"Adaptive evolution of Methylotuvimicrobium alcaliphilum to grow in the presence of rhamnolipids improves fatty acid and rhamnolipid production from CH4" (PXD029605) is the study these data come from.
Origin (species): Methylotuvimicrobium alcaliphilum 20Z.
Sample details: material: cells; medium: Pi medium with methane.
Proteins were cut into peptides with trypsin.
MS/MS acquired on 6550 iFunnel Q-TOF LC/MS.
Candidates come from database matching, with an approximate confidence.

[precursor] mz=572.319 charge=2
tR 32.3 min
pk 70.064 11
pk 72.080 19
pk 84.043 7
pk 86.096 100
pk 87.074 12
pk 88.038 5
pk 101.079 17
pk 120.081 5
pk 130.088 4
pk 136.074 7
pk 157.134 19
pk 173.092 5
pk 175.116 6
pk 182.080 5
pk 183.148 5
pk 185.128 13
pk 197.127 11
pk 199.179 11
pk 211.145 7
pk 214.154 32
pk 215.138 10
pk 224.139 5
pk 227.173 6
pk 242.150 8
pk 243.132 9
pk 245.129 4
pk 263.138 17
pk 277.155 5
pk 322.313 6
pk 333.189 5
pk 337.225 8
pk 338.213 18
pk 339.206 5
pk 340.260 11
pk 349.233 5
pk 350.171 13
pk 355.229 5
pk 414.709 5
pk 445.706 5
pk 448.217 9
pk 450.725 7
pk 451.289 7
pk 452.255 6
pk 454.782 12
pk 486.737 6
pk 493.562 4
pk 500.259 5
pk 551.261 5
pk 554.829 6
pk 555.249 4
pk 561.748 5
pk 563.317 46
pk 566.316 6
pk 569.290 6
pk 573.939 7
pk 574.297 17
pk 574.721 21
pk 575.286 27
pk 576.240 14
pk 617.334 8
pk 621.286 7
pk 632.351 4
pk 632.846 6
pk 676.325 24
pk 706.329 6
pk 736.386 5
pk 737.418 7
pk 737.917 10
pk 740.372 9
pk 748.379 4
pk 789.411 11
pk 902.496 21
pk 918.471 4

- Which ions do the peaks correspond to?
  84.04  imm. Q-NH3
86.10  imm. L/I
175.12  y1
214.15  a2
224.14  b2-H2O
242.15  b2
333.19  y3
337.23  b3-H2O
340.26  internal ILL
355.23  b3
448.22  y4
451.29  b4-NH3
563.32  precursor-H2O(2+)
566.32  b5-NH3
676.33  y6
789.41  y7
902.50  y8

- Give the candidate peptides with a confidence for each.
  QILLDLDSAR
Reliability: near certain, 99%